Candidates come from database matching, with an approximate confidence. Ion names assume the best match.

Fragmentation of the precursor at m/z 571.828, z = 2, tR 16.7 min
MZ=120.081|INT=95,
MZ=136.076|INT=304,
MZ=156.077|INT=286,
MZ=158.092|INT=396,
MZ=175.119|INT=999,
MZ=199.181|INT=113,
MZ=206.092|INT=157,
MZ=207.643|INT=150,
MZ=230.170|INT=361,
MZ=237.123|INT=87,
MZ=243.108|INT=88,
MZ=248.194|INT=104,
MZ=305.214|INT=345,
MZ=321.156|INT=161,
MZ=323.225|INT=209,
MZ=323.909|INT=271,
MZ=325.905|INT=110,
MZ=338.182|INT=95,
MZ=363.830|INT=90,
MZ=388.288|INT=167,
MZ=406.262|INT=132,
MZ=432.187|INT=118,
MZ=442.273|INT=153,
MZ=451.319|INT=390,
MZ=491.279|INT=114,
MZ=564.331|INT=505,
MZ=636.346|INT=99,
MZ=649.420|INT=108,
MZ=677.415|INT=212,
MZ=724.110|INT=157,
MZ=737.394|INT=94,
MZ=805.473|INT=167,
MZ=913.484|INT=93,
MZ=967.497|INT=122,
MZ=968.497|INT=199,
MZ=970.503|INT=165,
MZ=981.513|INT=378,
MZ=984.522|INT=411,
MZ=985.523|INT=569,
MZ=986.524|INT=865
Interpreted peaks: 175.119 is y1 | 338.182 is y2 | 636.346 is y5 | 737.394 is y6 | 406.262 is b1 | 564.331 is b3 | 677.415 is b4 | 805.473 is b5 | 158.092 is y1-NH3 | 321.156 is y2-NH3 | 649.420 is a4 | 136.076 is Y immonium | 305.214 is tag ion
Likeliest peptide: (+304.21)-TTGLQYR (confidence 99%)
Modified residues: a TMTpro tag on the N-terminus
Molecular formula: C44[13C]7H84N12[15N]2O15
Bond coverage: 6 of 6
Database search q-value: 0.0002
Order not fixed by the main ion series: none

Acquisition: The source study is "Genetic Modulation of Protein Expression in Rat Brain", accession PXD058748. This sample is of Rattus norvegicus origin. Recorded for this sample: material: whole brain. Digestion was done with trypsin. The measurements used Orbitrap Fusion as the mass spectrometer and HCD for fragmentation.